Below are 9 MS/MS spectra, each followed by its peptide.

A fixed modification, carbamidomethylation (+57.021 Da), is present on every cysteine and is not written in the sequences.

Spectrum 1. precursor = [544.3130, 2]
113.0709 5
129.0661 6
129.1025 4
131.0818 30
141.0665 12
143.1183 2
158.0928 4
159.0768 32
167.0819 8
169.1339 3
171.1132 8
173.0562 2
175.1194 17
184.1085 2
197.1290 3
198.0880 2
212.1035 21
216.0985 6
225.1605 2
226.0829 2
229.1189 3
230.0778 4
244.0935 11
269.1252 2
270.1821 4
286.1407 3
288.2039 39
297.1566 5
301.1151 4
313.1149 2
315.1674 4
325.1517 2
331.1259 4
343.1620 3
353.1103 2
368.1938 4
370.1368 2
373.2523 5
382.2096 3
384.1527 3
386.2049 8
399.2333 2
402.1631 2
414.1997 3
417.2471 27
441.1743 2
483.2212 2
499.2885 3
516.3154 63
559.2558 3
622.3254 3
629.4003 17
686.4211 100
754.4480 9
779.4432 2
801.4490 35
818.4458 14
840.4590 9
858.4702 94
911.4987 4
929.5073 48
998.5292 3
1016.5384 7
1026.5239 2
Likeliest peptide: IGVPVM[+15.9949]SQKL
Certainty: probable
Could also be: none
Interpreted peaks:
113.0709 5 ?
129.0661 6 ?
129.1025 4 ?
131.0818 30 ?
141.0665 12 ?
143.1183 2 a2
158.0928 4 ?
159.0768 32 ?
167.0819 8 ?
169.1339 3 ?
171.1132 8 b2
173.0562 2 ?
175.1194 17 ?
184.1085 2 ?
197.1290 3 ?
198.0880 2 ?
212.1035 21 ?
216.0985 6 ?
225.1605 2 ?
226.0829 2 ?
229.1189 3 ?
230.0778 4 ?
244.0935 11 ?
269.1252 2 ?
270.1821 4 b3
286.1407 3 ?
288.2039 39 ?
297.1566 5 ?
301.1151 4 ?
313.1149 2 ?
315.1674 4 ?
325.1517 2 ?
331.1259 4 ?
343.1620 3 ?
353.1103 2 ?
368.1938 4 ?
370.1368 2 ?
373.2523 5 ?
382.2096 3 ?
384.1527 3 ?
386.2049 8 ?
399.2333 2 ?
402.1631 2 ?
414.1997 3 ?
417.2471 27 ?
441.1743 2 ?
483.2212 2 ?
499.2885 3 ?
516.3154 63 ?
559.2558 3 ?
622.3254 3 y5
629.4003 17 ?
686.4211 100 ?
754.4480 9 y7-CH4SO
779.4432 2 ?
801.4490 35 ?
818.4458 14 y7
840.4590 9 ?
858.4702 94 ?
911.4987 4 ?
929.5073 48 ?
998.5292 3 ?
1016.5384 7 ?
1026.5239 2 ?

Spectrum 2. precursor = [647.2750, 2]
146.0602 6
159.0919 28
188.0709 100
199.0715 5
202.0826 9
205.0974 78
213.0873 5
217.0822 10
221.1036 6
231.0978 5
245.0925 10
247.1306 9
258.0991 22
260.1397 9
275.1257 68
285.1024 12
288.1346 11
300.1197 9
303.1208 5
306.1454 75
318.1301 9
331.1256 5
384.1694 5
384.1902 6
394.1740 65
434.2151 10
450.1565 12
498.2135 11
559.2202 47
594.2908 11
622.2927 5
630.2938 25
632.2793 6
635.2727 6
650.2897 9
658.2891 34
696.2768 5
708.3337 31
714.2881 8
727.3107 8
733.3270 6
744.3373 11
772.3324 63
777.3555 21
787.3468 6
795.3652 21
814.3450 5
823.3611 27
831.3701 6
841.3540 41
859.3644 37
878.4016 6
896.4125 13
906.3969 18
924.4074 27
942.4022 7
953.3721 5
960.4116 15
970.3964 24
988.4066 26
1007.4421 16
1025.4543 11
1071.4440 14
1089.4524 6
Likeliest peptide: HHHM[+15.9949]VNSETW
Certainty: confident
Could also be: none
Interpreted peaks:
146.0602 6 ?
159.0919 28 imm. W
188.0709 100 ?
199.0715 5 int. SE-H2O
202.0826 9 int. NS
205.0974 78 y1
213.0873 5 int. ET-H2O
217.0822 10 int. SE
221.1036 6 ?
231.0978 5 int. ET
245.0925 10 ?
247.1306 9 a2
258.0991 22 ?
260.1397 9 ?
275.1257 68 b2
285.1024 12 int. HM[+15.9949]
288.1346 11 y2-H2O
300.1197 9 int. SET-H2O
303.1208 5 ?
306.1454 75 y2
318.1301 9 int. SET
331.1256 5 int. NSE
384.1694 5 int. HM[+15.9949]V
384.1902 6 a3
394.1740 65 b3-H2O
434.2151 10 ?
450.1565 12 ?
498.2135 11 int. HM[+15.9949]VN
559.2202 47 b4
594.2908 11 b5-CH4SO
622.2927 5 ?
630.2938 25 a5
632.2793 6 ?
635.2727 6 ?
650.2897 9 ?
658.2891 34 b5
696.2768 5 ?
708.3337 31 b6-CH4SO
714.2881 8 ?
727.3107 8 ?
733.3270 6 ?
744.3373 11 a6
772.3324 63 b6
777.3555 21 ?
787.3468 6 ?
795.3652 21 b7-CH4SO
814.3450 5 ?
823.3611 27 ?
831.3701 6 a7
841.3540 41 b7-H2O
859.3644 37 b7
878.4016 6 ?
896.4125 13 ?
906.3969 18 ?
924.4074 27 b8-CH4SO
942.4022 7 ?
953.3721 5 ?
960.4116 15 a8
970.3964 24 b8-H2O
988.4066 26 b8
1007.4421 16 ?
1025.4543 11 b9-CH4SO
1071.4440 14 b9-H2O
1089.4524 6 b9

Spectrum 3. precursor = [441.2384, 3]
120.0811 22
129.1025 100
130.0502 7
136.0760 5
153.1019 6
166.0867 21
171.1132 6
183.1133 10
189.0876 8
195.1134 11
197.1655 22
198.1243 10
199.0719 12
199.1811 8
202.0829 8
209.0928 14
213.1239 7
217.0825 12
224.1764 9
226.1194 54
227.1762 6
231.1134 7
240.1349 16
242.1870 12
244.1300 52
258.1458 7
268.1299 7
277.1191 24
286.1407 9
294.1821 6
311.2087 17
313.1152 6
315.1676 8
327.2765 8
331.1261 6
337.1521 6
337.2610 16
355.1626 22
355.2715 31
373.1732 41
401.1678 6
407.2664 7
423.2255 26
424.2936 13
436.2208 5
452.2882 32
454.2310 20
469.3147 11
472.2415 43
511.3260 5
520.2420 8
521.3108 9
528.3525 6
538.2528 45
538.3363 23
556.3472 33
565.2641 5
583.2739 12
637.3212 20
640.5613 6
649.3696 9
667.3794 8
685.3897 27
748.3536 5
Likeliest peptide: KLINSEVDKEF
Certainty: confident
Could also be: none
Interpreted peaks:
120.0811 22 imm. F
129.1025 100 ?
130.0502 7 ?
136.0760 5 ?
153.1019 6 ?
166.0867 21 y1
171.1132 6 ?
183.1133 10 ?
189.0876 8 ?
195.1134 11 ?
197.1655 22 ?
198.1243 10 ?
199.0719 12 ?
199.1811 8 ?
202.0829 8 ?
209.0928 14 ?
213.1239 7 ?
217.0825 12 ?
224.1764 9 b2-H2O
226.1194 54 ?
227.1762 6 ?
231.1134 7 ?
240.1349 16 ?
242.1870 12 b2
244.1300 52 ?
258.1458 7 ?
268.1299 7 ?
277.1191 24 y2-H2O
286.1407 9 ?
294.1821 6 ?
311.2087 17 ?
313.1152 6 int. NSE-H2O
315.1676 8 int. INS
327.2765 8 a3
331.1261 6 int. NSE
337.1521 6 ?
337.2610 16 b3-H2O
355.1626 22 int. DKE-H2O
355.2715 31 b3
373.1732 41 int. DKE
401.1678 6 ?
407.2664 7 ?
423.2255 26 y3
424.2936 13 ?
436.2208 5 ?
452.2882 32 b4-NH3
454.2310 20 ?
469.3147 11 b4
472.2415 43 int. EVDK
511.3260 5 ?
520.2420 8 y4-H2O
521.3108 9 ?
528.3525 6 a5
538.2528 45 y4
538.3363 23 b5-H2O
556.3472 33 b5
565.2641 5 ?
583.2739 12 ?
637.3212 20 y5
640.5613 6 ?
649.3696 9 ?
667.3794 8 b6-H2O
685.3897 27 b6
748.3536 5 y6-H2O

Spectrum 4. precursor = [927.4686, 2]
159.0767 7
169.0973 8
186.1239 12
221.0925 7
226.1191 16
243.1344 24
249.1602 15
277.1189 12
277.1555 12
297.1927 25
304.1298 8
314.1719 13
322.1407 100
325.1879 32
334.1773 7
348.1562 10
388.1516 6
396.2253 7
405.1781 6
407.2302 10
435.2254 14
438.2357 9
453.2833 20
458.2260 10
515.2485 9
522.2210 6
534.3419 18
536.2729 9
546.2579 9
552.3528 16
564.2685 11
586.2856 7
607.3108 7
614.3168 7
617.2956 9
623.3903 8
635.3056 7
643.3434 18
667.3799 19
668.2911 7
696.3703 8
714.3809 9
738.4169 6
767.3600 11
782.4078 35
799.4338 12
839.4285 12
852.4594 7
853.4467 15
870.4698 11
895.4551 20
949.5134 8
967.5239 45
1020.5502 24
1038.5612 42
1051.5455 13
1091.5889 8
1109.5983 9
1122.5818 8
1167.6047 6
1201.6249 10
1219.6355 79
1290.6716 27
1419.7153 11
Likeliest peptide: TGYLEAPAGVKVDDGKAY
Certainty: confident
Could also be: none
Interpreted peaks:
159.0767 7 b2
169.0973 8 ?
186.1239 12 ?
221.0925 7 ?
226.1191 16 int. PAG
243.1344 24 ?
249.1602 15 ?
277.1189 12 ?
277.1555 12 ?
297.1927 25 ?
304.1298 8 b3-H2O
314.1719 13 int. LEA
322.1407 100 b3
325.1879 32 int. PAGV
334.1773 7 int. GYL
348.1562 10 ?
388.1516 6 ?
396.2253 7 ?
405.1781 6 ?
407.2302 10 a4
435.2254 14 b4
438.2357 9 y4
453.2833 20 int. PAGVK
458.2260 10 int. KVDD
515.2485 9 ?
522.2210 6 ?
534.3419 18 ?
536.2729 9 a5
546.2579 9 b5-H2O
552.3528 16 int. PAGVKV
564.2685 11 b5
586.2856 7 ?
607.3108 7 a6
614.3168 7 ?
617.2956 9 b6-H2O
623.3903 8 ?
635.3056 7 b6
643.3434 18 ?
667.3799 19 ?
668.2911 7 y6
696.3703 8 ?
714.3809 9 ?
738.4169 6 ?
767.3600 11 y7
782.4078 35 ?
799.4338 12 ?
839.4285 12 y16-H2O²⁺
852.4594 7 ?
853.4467 15 ?
870.4698 11 ?
895.4551 20 y8
949.5134 8 ?
967.5239 45 ?
1020.5502 24 ?
1038.5612 42 ?
1051.5455 13 y10
1091.5889 8 ?
1109.5983 9 ?
1122.5818 8 y11
1167.6047 6 ?
1201.6249 10 y12-H2O
1219.6355 79 y12
1290.6716 27 y13
1419.7153 11 y14

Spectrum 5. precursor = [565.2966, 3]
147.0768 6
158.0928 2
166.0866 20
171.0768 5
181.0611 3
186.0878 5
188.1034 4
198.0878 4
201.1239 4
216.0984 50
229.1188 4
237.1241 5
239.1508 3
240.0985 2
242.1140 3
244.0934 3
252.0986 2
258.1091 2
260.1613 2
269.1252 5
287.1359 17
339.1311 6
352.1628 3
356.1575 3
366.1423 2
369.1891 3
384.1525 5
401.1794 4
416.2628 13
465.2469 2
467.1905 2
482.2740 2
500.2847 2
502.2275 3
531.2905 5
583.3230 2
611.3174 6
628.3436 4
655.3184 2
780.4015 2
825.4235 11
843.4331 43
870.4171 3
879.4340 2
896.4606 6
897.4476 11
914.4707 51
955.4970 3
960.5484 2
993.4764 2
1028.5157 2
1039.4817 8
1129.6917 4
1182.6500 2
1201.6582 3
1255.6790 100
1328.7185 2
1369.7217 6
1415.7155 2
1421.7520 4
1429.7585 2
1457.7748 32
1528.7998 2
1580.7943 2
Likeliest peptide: IDQKKTAGTKEQEAF
Certainty: probable
Could also be: none
Interpreted peaks:
147.0768 6 ?
158.0928 2 ?
166.0866 20 y1
171.0768 5 ?
181.0611 3 ?
186.0878 5 ?
188.1034 4 ?
198.0878 4 ?
201.1239 4 a2
216.0984 50 ?
229.1188 4 b2
237.1241 5 y2
239.1508 3 ?
240.0985 2 ?
242.1140 3 ?
244.0934 3 ?
252.0986 2 ?
258.1091 2 ?
260.1613 2 ?
269.1252 5 ?
287.1359 17 ?
339.1311 6 ?
352.1628 3 ?
356.1575 3 ?
366.1423 2 ?
369.1891 3 ?
384.1525 5 ?
401.1794 4 ?
416.2628 13 ?
465.2469 2 ?
467.1905 2 ?
482.2740 2 ?
500.2847 2 ?
502.2275 3 ?
531.2905 5 ?
583.3230 2 ?
611.3174 6 ?
628.3436 4 ?
655.3184 2 ?
780.4015 2 ?
825.4235 11 ?
843.4331 43 ?
870.4171 3 ?
879.4340 2 ?
896.4606 6 ?
897.4476 11 ?
914.4707 51 ?
955.4970 3 ?
960.5484 2 ?
993.4764 2 ?
1028.5157 2 ?
1039.4817 8 ?
1129.6917 4 ?
1182.6500 2 b11-H2O
1201.6582 3 ?
1255.6790 100 ?
1328.7185 2 b12
1369.7217 6 ?
1415.7155 2 ?
1421.7520 4 ?
1429.7585 2 a13
1457.7748 32 b13
1528.7998 2 b14
1580.7943 2 y14

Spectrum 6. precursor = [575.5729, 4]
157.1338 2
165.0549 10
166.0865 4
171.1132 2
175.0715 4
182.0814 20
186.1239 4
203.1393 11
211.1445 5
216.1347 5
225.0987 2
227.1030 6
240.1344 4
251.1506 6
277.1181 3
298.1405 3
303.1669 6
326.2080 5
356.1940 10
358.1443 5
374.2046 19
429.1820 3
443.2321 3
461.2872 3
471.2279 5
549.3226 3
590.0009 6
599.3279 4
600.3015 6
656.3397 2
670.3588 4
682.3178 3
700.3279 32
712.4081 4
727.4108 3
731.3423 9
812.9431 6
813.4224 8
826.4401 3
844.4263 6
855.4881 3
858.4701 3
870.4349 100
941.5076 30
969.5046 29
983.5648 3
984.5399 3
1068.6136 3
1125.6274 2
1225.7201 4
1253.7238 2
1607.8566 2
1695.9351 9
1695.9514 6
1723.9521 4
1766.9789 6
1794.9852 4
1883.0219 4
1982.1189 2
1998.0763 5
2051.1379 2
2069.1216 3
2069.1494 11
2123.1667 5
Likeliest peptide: SSKAPEMIKIEKVGEKQNVAL
Certainty: probable
Could also be: none
Interpreted peaks:
157.1338 2 ?
165.0549 10 ?
166.0865 4 ?
171.1132 2 ?
175.0715 4 b2
182.0814 20 ?
186.1239 4 ?
203.1393 11 y2
211.1445 5 ?
216.1347 5 ?
225.0987 2 ?
227.1030 6 ?
240.1344 4 ?
251.1506 6 ?
277.1181 3 ?
298.1405 3 ?
303.1669 6 b3
326.2080 5 ?
356.1940 10 b4-H2O
358.1443 5 ?
374.2046 19 b4
429.1820 3 ?
443.2321 3 ?
461.2872 3 ?
471.2279 5 ?
549.3226 3 ?
590.0009 6 ?
599.3279 4 y11-NH3²⁺
600.3015 6 b6
656.3397 2 ?
670.3588 4 ?
682.3178 3 ?
700.3279 32 ?
712.4081 4 b13-H2O²⁺
727.4108 3 ?
731.3423 9 b7
812.9431 6 ?
813.4224 8 ?
826.4401 3 ?
844.4263 6 b8
855.4881 3 ?
858.4701 3 y8
870.4349 100 ?
941.5076 30 ?
969.5046 29 ?
983.5648 3 ?
984.5399 3 ?
1068.6136 3 y10-NH3
1125.6274 2 ?
1225.7201 4 ?
1253.7238 2 ?
1607.8566 2 ?
1695.9351 9 ?
1695.9514 6 ?
1723.9521 4 ?
1766.9789 6 ?
1794.9852 4 ?
1883.0219 4 ?
1982.1189 2 ?
1998.0763 5 b18
2051.1379 2 ?
2069.1216 3 ?
2069.1494 11 ?
2123.1667 5 ?

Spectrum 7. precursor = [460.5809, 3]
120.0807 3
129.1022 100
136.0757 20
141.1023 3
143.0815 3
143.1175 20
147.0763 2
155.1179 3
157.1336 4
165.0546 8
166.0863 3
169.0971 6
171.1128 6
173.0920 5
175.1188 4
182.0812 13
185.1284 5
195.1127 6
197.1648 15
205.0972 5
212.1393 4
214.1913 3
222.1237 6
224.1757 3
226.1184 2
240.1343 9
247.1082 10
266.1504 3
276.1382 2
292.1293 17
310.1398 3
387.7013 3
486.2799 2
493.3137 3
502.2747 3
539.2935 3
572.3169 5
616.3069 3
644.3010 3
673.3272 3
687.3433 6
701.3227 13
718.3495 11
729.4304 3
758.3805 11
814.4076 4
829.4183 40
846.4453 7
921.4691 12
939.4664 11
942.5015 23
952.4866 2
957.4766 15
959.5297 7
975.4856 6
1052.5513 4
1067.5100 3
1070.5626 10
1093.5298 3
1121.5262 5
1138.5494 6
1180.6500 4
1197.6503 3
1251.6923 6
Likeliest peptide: KIAADRETGKQY
Certainty: probable
Could also be: none
Interpreted peaks:
120.0807 3 ?
129.1022 100 ?
136.0757 20 imm. Y
141.1023 3 ?
143.0815 3 ?
143.1175 20 ?
147.0763 2 ?
155.1179 3 ?
157.1336 4 ?
165.0546 8 ?
166.0863 3 ?
169.0971 6 ?
171.1128 6 ?
173.0920 5 ?
175.1188 4 ?
182.0812 13 y1
185.1284 5 ?
195.1127 6 ?
197.1648 15 ?
205.0972 5 ?
212.1393 4 ?
214.1913 3 a2
222.1237 6 ?
224.1757 3 b2-H2O
226.1184 2 ?
240.1343 9 ?
247.1082 10 ?
266.1504 3 ?
276.1382 2 ?
292.1293 17 y2-H2O
310.1398 3 y2
387.7013 3 ?
486.2799 2 ?
493.3137 3 ?
502.2747 3 ?
539.2935 3 ?
572.3169 5 ?
616.3069 3 ?
644.3010 3 ?
673.3272 3 ?
687.3433 6 ?
701.3227 13 ?
718.3495 11 ?
729.4304 3 ?
758.3805 11 ?
814.4076 4 ?
829.4183 40 ?
846.4453 7 ?
921.4691 12 ?
939.4664 11 ?
942.5015 23 b9
952.4866 2 ?
957.4766 15 ?
959.5297 7 ?
975.4856 6 ?
1052.5513 4 ?
1067.5100 3 y9
1070.5626 10 ?
1093.5298 3 ?
1121.5262 5 y10-NH3
1138.5494 6 y10
1180.6500 4 b11-H2O
1197.6503 3 ?
1251.6923 6 ?

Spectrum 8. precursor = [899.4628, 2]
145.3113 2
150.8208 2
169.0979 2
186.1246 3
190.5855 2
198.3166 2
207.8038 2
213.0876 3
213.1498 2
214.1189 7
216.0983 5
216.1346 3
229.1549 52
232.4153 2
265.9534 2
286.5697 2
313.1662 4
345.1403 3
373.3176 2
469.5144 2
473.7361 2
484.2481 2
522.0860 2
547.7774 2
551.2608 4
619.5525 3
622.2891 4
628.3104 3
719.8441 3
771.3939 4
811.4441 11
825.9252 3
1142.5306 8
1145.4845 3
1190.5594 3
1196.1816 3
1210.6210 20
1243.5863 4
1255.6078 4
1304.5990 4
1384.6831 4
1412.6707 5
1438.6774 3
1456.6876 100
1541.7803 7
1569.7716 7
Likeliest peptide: VNTPRKDGGLGDMDIPL
Certainty: probable
Could also be: none
Interpreted peaks:
145.3113 2 ?
150.8208 2 ?
169.0979 2 ?
186.1246 3 a2
190.5855 2 ?
198.3166 2 ?
207.8038 2 ?
213.0876 3 ?
213.1498 2 ?
214.1189 7 b2
216.0983 5 int. NT
216.1346 3 ?
229.1549 52 y2
232.4153 2 ?
265.9534 2 ?
286.5697 2 ?
313.1662 4 ?
345.1403 3 ?
373.3176 2 ?
469.5144 2 ?
473.7361 2 ?
484.2481 2 ?
522.0860 2 ?
547.7774 2 ?
551.2608 4 ?
619.5525 3 ?
622.2891 4 ?
628.3104 3 ?
719.8441 3 b14-H2O²⁺
771.3939 4 ?
811.4441 11 b7
825.9252 3 ?
1142.5306 8 ?
1145.4845 3 ?
1190.5594 3 ?
1196.1816 3 ?
1210.6210 20 b12
1243.5863 4 ?
1255.6078 4 ?
1304.5990 4 ?
1384.6831 4 ?
1412.6707 5 ?
1438.6774 3 b14-H2O
1456.6876 100 b14
1541.7803 7 a15
1569.7716 7 b15

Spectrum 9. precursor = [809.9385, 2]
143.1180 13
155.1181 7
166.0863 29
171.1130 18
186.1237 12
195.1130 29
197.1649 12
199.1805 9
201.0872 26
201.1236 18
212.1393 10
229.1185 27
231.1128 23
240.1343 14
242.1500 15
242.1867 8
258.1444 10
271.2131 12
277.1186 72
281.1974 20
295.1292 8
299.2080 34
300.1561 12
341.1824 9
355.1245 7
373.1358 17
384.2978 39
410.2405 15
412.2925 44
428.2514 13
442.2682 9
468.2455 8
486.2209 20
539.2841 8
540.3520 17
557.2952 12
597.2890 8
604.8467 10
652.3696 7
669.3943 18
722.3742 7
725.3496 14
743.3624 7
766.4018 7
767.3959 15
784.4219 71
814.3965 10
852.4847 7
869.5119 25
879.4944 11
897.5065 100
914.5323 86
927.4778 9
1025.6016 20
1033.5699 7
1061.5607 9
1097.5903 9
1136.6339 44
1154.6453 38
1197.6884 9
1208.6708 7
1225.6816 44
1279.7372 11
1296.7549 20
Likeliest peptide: KGLIQEDLKEAVEF
Certainty: confident
Could also be: none
Interpreted peaks:
143.1180 13 int. GL-CO
155.1181 7 ?
166.0863 29 y1
171.1130 18 int. GL
186.1237 12 b2
195.1130 29 ?
197.1649 12 ?
199.1805 9 ?
201.0872 26 int. EA
201.1236 18 int. DL-CO
212.1393 10 ?
229.1185 27 int. DL
231.1128 23 ?
240.1343 14 int. KE-H2O
242.1500 15 int. IQ
242.1867 8 int. LK
258.1444 10 int. KE
271.2131 12 a3
277.1186 72 y2-H2O
281.1974 20 b3-H2O
295.1292 8 y2
299.2080 34 b3
300.1561 12 int. EAV
341.1824 9 ?
355.1245 7 int. QED-H2O
373.1358 17 int. QED
384.2978 39 a4
410.2405 15 ?
412.2925 44 b4
428.2514 13 int. KEAV
442.2682 9 int. LKEA
468.2455 8 ?
486.2209 20 int. IQED
539.2841 8 ?
540.3520 17 b5
557.2952 12 ?
597.2890 8 ?
604.8467 10 ?
652.3696 7 b6-NH3
669.3943 18 b6
722.3742 7 y6
725.3496 14 ?
743.3624 7 ?
766.4018 7 ?
767.3959 15 b7-NH3
784.4219 71 b7
814.3965 10 ?
852.4847 7 ?
869.5119 25 a8
879.4944 11 b8-H2O
897.5065 100 b8
914.5323 86 ?
927.4778 9 ?
1025.6016 20 b9
1033.5699 7 ?
1061.5607 9 ?
1097.5903 9 ?
1136.6339 44 b10-H2O
1154.6453 38 b10
1197.6884 9 a11
1208.6708 7 ?
1225.6816 44 b11
1279.7372 11 ?
1296.7549 20 ?

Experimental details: Source organism: Caenorhabditis elegans. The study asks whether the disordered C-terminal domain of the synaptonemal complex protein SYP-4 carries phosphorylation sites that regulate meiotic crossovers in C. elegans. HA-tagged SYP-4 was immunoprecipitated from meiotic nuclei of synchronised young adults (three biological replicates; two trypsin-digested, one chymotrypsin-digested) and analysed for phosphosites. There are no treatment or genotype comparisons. Digestion was done with chymotrypsin.